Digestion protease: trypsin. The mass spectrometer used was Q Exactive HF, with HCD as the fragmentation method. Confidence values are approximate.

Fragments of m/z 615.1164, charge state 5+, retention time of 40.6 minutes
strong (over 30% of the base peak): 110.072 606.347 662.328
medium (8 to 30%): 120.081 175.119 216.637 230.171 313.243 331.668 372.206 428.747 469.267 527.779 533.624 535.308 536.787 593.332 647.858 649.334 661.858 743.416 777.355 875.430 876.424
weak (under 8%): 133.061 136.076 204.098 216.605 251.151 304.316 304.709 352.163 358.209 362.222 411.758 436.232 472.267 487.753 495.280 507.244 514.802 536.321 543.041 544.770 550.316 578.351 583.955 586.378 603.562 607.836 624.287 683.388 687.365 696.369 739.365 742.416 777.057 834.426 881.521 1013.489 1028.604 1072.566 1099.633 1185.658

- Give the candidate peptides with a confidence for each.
  (tmt)-GTFAHLSELHC(triox)DK(tmt)LHVDPENFR (confidence 0.85)

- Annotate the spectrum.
  110.072 is immonium H, 120.081 is immonium F, 175.119 is y1, 230.171 is intact tag, 251.151 is int HL, 331.668 is y5^2, 352.163 is int HVD, 372.206 is b5^2, 428.747 is b6^2, 436.232 is y3, 472.267 is b7^2, 495.280 is y10^3, 507.244 is y8^2, 527.779 is b8-H2O^2, 533.624 is y11^3, 535.308 is b3, 536.787 is b8^2, 578.351 is a4, 583.955 is y12^3, 586.378 is int DK(tmt)L, 593.332 is b9^2, 606.347 is b4, 624.287 is int C(triox)DK(tmt), 649.334 is b13^3, 661.858 is b10^2, 662.328 is y5, 739.365 is y16^3, 742.416 is y10^2, 743.416 is b5, 777.057 is y17^3, 777.355 is y6, 875.430 is y12^2, 876.424 is y7, 1013.489 is y8, 1072.566 is b8, 1185.658 is b9

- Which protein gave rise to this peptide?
  Hemoglobin subunit beta-2 (P11517), residues 84 to 105 (other genes whose proteins hold it: 2).

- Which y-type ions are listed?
  y1, y3, y5, y6, y7, y8, y10, y11, y12, y16 and y17.